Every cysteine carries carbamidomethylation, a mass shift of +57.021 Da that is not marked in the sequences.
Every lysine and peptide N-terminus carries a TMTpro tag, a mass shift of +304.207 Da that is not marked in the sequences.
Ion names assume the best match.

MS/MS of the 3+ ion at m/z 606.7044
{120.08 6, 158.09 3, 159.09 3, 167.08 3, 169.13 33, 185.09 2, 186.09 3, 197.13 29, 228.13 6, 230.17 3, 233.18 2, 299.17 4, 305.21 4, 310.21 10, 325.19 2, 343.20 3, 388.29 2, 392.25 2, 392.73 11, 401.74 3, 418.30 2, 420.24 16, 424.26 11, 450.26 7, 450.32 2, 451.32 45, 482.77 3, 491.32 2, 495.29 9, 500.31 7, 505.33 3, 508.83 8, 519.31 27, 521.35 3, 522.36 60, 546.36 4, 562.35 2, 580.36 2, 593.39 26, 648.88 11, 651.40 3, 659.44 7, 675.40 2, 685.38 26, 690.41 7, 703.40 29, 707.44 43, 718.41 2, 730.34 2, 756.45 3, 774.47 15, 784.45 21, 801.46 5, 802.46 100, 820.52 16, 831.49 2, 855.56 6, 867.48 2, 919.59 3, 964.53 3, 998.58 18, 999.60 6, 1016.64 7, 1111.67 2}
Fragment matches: 158.09 int NA-CO; 167.08 int PS-H2O; 169.13 int VP-CO; 185.09 int PS; 186.09 int NA; 197.13 int VP; 228.13 int LN; 299.17 int LNA; 305.21 whole tag; 310.21 int PVL; 392.25 a1+; 420.24 b1+; 424.26 int PVLN; 451.32 y1+; 491.32 a2+; 495.29 int PVLNA; 500.31 y7-NH3++; 505.33 y2-NH3+; 508.83 y7++; 519.31 b2+; 522.36 y2+; 593.39 y3+; 675.40 a4+; 685.38 b4-H2O+; 690.41 y4-NH3+; 703.40 b4+; 707.44 y4+; 774.47 a5+; 784.45 b5-H2O+; 802.46 b5+; 820.52 y5+; 919.59 y6+; 998.58 b7+; 1016.64 y7+; 1111.67 b8+
Rank 1: DVPSVPVLNAAK
Chance of being right: 0.99
Other contenders: -
Monoisotopic mass: 1817.0908 Da
Error: +0.3 ppm
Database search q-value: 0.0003
Protein: Calmodulin-regulated spectrin-associated protein 2 (Camsap2, Q8C1B1)
Residues: 346-357
Taxon: Mus musculus
Precursor neutral mass: 1817.091 Da
Stretches of unproven order: P3-S4

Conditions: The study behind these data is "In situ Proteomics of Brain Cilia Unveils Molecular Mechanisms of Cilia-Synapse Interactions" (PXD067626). Organism of origin: Mus musculus. Proximity biotinylation with an Arl13b-TurboID knock-in mouse was used to map the proteome of primary cilia in brain and compare it with kidney cilia. Streptavidin-enriched biotinylated proteins from TurboID and control tissues were quantified by multiplexed TMTpro proteomics after high-pH fractionation. Sample details: extract: streptavidin-enriched biotinylated proteins; fraction: fraction 7. Protein digestion was performed with trypsin. How were the ions fragmented? By HCD.